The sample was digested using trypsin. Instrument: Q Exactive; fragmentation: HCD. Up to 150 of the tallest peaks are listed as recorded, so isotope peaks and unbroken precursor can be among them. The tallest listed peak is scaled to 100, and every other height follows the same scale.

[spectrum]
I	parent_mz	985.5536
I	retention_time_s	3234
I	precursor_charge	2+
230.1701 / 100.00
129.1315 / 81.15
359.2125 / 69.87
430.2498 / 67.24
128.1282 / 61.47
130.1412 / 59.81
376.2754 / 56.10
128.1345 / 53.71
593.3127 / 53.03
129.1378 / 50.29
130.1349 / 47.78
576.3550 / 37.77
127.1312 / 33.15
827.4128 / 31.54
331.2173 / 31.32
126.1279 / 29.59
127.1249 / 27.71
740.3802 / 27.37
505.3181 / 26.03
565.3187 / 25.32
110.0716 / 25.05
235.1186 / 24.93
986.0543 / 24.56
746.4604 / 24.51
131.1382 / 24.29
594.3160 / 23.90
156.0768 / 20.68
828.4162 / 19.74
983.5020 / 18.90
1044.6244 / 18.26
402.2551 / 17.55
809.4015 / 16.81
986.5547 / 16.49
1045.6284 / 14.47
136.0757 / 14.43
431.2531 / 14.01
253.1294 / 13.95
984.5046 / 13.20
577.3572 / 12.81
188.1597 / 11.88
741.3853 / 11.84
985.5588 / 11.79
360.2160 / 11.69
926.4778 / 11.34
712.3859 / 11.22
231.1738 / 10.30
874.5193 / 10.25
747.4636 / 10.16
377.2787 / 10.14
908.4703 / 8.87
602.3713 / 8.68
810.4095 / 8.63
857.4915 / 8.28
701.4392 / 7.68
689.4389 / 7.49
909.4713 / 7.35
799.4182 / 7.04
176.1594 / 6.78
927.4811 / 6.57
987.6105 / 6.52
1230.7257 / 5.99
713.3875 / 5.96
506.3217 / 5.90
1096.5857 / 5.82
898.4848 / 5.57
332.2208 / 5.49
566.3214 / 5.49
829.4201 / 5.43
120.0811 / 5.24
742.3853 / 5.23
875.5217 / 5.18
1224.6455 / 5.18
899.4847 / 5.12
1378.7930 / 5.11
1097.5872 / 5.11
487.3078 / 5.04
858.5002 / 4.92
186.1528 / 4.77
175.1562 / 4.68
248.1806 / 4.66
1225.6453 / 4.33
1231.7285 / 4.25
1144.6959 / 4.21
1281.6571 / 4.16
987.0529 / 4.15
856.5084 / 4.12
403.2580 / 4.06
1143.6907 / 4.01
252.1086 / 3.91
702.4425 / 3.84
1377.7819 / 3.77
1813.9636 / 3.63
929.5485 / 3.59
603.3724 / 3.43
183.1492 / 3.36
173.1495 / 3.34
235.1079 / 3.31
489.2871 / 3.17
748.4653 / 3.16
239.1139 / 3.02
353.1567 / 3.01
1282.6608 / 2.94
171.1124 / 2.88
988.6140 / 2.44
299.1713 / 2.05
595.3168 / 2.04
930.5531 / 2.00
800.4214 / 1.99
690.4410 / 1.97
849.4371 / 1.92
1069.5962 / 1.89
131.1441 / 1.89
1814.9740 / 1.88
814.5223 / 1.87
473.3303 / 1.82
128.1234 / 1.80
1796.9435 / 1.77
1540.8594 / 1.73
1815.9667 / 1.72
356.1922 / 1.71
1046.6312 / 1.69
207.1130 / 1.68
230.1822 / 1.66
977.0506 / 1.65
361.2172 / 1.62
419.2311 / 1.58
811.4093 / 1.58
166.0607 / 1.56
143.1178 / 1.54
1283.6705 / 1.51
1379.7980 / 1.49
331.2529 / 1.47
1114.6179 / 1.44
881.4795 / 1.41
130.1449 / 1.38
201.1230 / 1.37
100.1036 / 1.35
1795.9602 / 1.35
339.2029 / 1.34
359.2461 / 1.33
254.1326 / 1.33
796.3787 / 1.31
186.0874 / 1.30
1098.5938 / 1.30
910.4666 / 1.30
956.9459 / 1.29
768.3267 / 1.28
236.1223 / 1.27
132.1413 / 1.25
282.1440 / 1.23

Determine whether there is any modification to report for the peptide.
Yes. What should be reported: a TMT 6/10/11-plex tag on the N-terminus and a TMT 6/10/11-plex tag on K14.

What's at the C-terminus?
K (lysine).

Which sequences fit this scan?
[+229.1629]-EAYFSVGLQGIAEK[+229.1629] (prob. 99%)

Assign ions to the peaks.
120.0811 immonium F
126.1279 reporter
127.1249 reporter
127.1312 reporter
128.1234 reporter
128.1282 reporter
128.1345 reporter
129.1315 reporter
129.1378 reporter
130.1349 reporter
130.1412 reporter
130.1449 reporter
131.1382 reporter
131.1441 reporter
132.1413 reporter isotope
136.0757 immonium Y
143.1178 int. GL-CO
171.1124 int. GL
186.0874 int. QG
207.1130 int. AY-CO
230.1701 cleaved tag
231.1738 cleaved tag isotope
235.1079 int. AY
299.1713 int. GLQ
331.2173 a1+
332.2208 a1+ isotope
356.1922 int. GLQG
359.2125 b1+
359.2461 y1-NH3+
360.2160 b1+ isotope
361.2172 b1+ 2nd isotope
376.2754 y1+
377.2787 y1+ isotope
402.2551 a2+
403.2580 a2+ isotope
430.2498 b2+
431.2531 b2+ isotope
487.3078 y2-H2O+
505.3181 y2+
506.3217 y2+ isotope
565.3187 a3+
566.3214 a3+ isotope
576.3550 y3+
577.3572 y3+ isotope
593.3127 b3+
594.3160 b3+ isotope
595.3168 b3+ 2nd isotope
689.4389 y4+
690.4410 y4+ isotope
712.3859 a4+
713.3875 a4+ isotope
740.3802 b4+
741.3853 b4+ isotope
742.3853 b4+ 2nd isotope
746.4604 y5+
747.4636 y5+ isotope
748.4653 y5+ 2nd isotope
799.4182 a5+
800.4214 a5+ isotope
809.4015 b5-H2O+
810.4095 b5-H2O+ isotope
811.4093 b5-H2O+ 2nd isotope
827.4128 b5+
828.4162 b5+ isotope
829.4201 b5+ 2nd isotope
856.5084 y6-H2O+
857.4915 y6-NH3+
858.5002 y6-NH3+ isotope
874.5193 y6+
875.5217 y6+ isotope
898.4848 a6+
899.4847 a6+ isotope
908.4703 b6-H2O+
909.4713 b6-H2O+ isotope
910.4666 b6-H2O+ 2nd isotope
926.4778 b6+
927.4811 b6+ isotope
983.5020 b7+
984.5046 b7+ isotope
985.5588 parent++
986.0543 parent++ isotope
986.5547 parent++ 2nd isotope
987.0529 parent++ 3rd isotope
987.6105 y7+
988.6140 y7+ isotope
1044.6244 y8+
1045.6284 y8+ isotope
1046.6312 y8+ 2nd isotope
1096.5857 b8+
1097.5872 b8+ isotope
1098.5938 b8+ 2nd isotope
1143.6907 y9+
1144.6959 y9+ isotope
1224.6455 b9+
1225.6453 b9+ isotope
1230.7257 y10+
1231.7285 y10+ isotope
1281.6571 b10+
1282.6608 b10+ isotope
1283.6705 b10+ 2nd isotope
1377.7819 y11+
1378.7930 y11+ isotope
1379.7980 y11+ 2nd isotope
1540.8594 y12+